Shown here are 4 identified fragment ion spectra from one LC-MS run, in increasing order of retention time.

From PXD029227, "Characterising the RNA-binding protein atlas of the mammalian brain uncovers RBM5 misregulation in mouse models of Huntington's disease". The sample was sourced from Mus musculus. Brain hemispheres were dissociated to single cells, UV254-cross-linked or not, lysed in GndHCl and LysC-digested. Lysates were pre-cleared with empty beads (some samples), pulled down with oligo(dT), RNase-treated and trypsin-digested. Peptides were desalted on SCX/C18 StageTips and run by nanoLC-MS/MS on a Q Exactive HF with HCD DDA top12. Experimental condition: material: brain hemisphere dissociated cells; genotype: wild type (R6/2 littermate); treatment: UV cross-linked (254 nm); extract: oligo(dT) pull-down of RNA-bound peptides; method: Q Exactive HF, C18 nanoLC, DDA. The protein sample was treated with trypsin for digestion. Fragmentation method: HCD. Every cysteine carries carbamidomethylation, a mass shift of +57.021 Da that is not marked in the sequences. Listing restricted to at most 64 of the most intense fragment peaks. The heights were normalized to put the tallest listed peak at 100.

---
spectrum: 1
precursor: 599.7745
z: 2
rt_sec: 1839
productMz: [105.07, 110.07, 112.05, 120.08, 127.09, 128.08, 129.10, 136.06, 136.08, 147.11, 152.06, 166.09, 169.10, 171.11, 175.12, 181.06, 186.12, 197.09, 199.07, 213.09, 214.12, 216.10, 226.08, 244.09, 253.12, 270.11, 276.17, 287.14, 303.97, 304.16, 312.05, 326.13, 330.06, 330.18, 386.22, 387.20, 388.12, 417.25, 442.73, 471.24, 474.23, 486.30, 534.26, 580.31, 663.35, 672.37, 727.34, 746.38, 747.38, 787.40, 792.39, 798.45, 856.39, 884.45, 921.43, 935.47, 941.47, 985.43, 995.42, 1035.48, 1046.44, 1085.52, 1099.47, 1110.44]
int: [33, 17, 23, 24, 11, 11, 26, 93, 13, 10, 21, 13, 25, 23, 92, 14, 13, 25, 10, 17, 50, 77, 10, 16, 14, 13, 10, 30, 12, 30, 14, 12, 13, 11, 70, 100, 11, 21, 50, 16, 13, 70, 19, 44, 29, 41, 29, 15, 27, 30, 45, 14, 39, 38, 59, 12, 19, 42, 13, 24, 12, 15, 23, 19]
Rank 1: VNEEM[Oxidation]YIER
Assignment confidence: 0.99
Annotation: 175.12 (y1+); 921.43 (y7-CH4SO+); 214.12 (b2+); 792.39 (y6-CH4SO+); 580.31 (y4+); 985.43 (y7+); 856.39 (y6+); 304.16 (y2+); 287.14 (y2-NH3+); 663.35 (y5-CH4SO+); 727.34 (y5+); 197.09 (b2-NH3+); 1035.48 (y8-CH4SO+); 1099.47 (y8+); 417.25 (y3+); 186.12 (a2+); 136.08 (imm. Y); 326.13 (b3-NH3+)

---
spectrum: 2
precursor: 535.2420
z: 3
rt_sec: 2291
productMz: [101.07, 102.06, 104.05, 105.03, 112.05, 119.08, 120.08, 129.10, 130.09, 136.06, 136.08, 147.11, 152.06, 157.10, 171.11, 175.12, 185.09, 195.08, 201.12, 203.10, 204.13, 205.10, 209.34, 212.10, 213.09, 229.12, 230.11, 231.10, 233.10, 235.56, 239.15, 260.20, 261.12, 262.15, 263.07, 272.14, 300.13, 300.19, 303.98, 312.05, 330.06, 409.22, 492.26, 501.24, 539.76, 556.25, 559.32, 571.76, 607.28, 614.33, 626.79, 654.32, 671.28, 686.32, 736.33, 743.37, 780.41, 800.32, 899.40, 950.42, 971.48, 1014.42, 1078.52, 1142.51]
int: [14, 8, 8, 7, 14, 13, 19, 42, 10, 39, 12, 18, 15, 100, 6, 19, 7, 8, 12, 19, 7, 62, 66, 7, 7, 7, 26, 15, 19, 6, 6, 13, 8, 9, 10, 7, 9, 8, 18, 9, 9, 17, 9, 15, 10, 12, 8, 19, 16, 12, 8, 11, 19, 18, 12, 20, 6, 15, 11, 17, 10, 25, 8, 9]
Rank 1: TMTQKDVEDM[Oxidation]FSR
Assignment confidence: 0.99
Annotation: 205.10 (a2+); 1014.42 (y8+); 671.28 (y5+); 233.10 (b2+); 120.08 (imm. F); 571.76 (y9++); 175.12 (y1+); 686.32 (y11++); 950.42 (y8-CH4SO+); 409.22 (y3+); 607.28 (y5-CH4SO+); 800.32 (y6+); 101.07 (imm. Q); 736.33 (y6-CH4SO+); 556.25 (y4+); 899.40 (y7+); 654.32 (y11-CH4SO++); 539.76 (y9-CH4SO++); 1142.51 (y9+); 492.26 (y4-CH4SO+); 262.15 (y2+); 626.79 (y10-H2O++); 102.06 (imm. E); 104.05 (imm. M); 1078.52 (y9-CH4SO+)

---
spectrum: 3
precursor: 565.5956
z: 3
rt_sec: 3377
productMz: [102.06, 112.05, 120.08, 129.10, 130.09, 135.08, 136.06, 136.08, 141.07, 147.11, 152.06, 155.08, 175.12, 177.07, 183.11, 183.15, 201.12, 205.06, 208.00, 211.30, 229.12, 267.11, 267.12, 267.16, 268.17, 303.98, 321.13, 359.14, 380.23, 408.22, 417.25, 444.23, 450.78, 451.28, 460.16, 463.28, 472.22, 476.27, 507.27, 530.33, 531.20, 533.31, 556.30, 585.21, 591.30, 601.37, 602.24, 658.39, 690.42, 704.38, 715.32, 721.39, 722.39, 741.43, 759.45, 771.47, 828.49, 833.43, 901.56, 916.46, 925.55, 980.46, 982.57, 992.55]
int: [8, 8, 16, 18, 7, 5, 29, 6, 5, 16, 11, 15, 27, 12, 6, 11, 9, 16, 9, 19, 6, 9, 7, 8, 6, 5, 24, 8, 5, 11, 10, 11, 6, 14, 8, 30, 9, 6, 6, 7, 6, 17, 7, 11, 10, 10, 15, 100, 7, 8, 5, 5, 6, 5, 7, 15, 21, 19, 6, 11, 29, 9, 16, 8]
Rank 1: CGNQAAIM[Oxidation]ELDDTLK
Assignment confidence: 0.90
Annotation: 833.43 (y7+); 129.10 (y1-H2O+); 147.11 (y1+); 602.24 (b6+); 585.21 (b6-NH3+); 916.46 (y8-CH4SO+); 591.30 (y5+); 980.46 (y8+); 704.38 (y6+); 460.16 (b4+); 102.06 (imm. E); 130.09 (y1-NH3+); 531.20 (b5+); 476.27 (y4+); 715.32 (b7+)

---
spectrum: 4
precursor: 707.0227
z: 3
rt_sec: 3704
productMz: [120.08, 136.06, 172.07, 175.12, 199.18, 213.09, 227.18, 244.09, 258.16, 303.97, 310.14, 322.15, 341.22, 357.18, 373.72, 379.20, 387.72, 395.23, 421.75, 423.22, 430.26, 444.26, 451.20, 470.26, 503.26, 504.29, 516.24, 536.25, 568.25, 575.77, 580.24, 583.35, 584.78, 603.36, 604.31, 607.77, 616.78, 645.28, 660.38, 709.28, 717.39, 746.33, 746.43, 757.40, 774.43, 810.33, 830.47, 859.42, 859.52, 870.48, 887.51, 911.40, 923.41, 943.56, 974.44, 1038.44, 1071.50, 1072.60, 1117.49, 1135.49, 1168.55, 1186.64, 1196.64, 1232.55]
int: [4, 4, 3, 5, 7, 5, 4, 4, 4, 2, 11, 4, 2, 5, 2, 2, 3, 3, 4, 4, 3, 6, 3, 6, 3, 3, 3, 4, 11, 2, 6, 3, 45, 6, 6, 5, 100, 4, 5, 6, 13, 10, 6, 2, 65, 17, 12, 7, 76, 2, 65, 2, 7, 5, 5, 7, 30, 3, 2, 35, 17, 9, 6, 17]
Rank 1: SRLFVGNLPPDITEEEM[Oxidation]R
Assignment confidence: 0.99
Annotation: 616.78 (y10++); 859.52 (a8+); 887.51 (b8+); 774.43 (b7+); 584.78 (y10-CH4SO++); 1135.49 (y9+); 1071.50 (y9-CH4SO+); 1232.55 (y10+); 810.33 (y6+); 1168.55 (y10-CH4SO+); 310.14 (int. PPD); 568.25 (y9++); 746.33 (y6-CH4SO+); 923.41 (y7+); 1038.44 (y8+); 859.42 (y7-CH4SO+); 603.36 (b5+); 444.26 (b8++); 580.24 (y4+); 1196.64 (b11+); 709.28 (y5+); 746.43 (a7+); 660.38 (b6+); 213.09 (int. PD); 175.12 (y1+); 974.44 (y8-CH4SO+); 607.77 (y10-H2O++); 120.08 (imm. F); 536.25 (y9-CH4SO++); 423.22 (int. LPPD); 322.15 (y2+); 645.28 (y5-CH4SO+); 258.16 (y2-CH4SO+); 172.07 (int. GN); 516.24 (y4-CH4SO+); 387.72 (b7++); 451.20 (y3+); 504.29 (b4+); 379.20 (b7-NH3++); 870.48 (b8-NH3+); 757.40 (b7-NH3+); 1117.49 (y9-H2O+)
Likely also present: IINELILTAQER, charge 2, m/z 706.91; its peaks: 227.18 (b2+); 341.22 (b3+); 470.26 (b4+); 503.26 (y4+); 583.35 (b5+); 604.31 (y5+); 717.39 (y6+); 830.47 (y7+); 943.56 (y8+); 1072.60 (y9+); 1186.64 (y10+)